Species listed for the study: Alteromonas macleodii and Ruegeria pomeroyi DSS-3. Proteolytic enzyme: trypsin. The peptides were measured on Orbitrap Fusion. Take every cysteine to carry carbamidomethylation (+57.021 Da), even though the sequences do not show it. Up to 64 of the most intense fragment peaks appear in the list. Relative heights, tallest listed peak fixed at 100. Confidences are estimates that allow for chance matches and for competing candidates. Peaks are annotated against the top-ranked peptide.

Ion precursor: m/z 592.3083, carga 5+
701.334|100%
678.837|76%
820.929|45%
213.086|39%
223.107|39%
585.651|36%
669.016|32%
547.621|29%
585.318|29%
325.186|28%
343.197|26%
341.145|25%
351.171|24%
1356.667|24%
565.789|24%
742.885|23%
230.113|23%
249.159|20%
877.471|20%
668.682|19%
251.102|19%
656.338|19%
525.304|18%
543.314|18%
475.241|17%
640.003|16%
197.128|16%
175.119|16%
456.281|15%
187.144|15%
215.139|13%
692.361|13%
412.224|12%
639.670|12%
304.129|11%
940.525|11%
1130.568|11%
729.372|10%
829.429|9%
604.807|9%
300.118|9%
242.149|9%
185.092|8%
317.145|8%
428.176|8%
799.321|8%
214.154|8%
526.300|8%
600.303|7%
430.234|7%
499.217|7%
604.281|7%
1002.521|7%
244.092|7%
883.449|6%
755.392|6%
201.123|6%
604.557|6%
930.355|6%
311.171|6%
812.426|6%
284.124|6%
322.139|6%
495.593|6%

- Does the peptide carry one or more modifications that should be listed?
  No modifications to list.

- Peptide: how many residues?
  The peptide has 26 residues.

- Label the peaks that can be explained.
  y1 +R = 175.119, y3 +HY = 475.241, y4 +E = 604.281, y5 +P = 701.334, y5²⁺ = 351.171, y6 +K = 829.429, y9 +GPF = 1130.568, y9²⁺ = 565.789, y11 +PE = 1356.667, y11²⁺ = 678.837, y12²⁺ +K = 742.885, y12³⁺ = 495.593, y14²⁺ +GV = 820.929, y14³⁺ = 547.621, y15²⁺ +I = 877.471, y15³⁺ = 585.318, y16³⁺ +Y = 639.670, y17²⁺ +S = 1002.521, y17³⁺ = 668.682, y18³⁺ +A = 692.361, b2 +LT = 215.139, b3 +Q = 343.197, b4 +L = 456.281, b5 +S = 543.314, b7 +PD = 755.392, b8 +Q = 883.449, b2-H2O = 197.128, b3-H2O = 325.186, b5-H2O = 525.304, a2 = 187.144, int(SP) = 185.092, int(LS) = 201.123, int(PD) = 213.086, int(QL-CO) = 214.154, int(SY-CO) = 223.107, int(TQ) = 230.113, int(QL) = 242.149, int(DQ) = 244.092, int(SY) = 251.102, int(PEG) = 284.124, int(SPD) = 300.118, int(ASY-H2O) = 304.129, int(ASY) = 322.139, int(PDQ) = 341.145, int(SPDQ) = 428.176, int(PDQAS) = 499.217, int(PEGPFK) = 656.338, y15³⁺ 13C = 585.651, y16³⁺ 13C = 640.003, y17³⁺ 13C = 669.016

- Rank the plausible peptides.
  LTQLSPDQASYIGVKPEGPFKPEHYR
Reliability: 99%

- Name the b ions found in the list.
  b2, b3, b4, b5, b7 and b8.

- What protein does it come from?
  Adenosylhomocysteinase (ahcY, Q5LLR0, Ruegeria pomeroyi), residues 436 to 461.

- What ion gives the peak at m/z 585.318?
  Peak m/z 585.318 -> y15³⁺: the last 15 residues (IGVKPEGPFKPEHYR), charge 3+.

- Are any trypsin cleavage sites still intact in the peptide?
  There are none.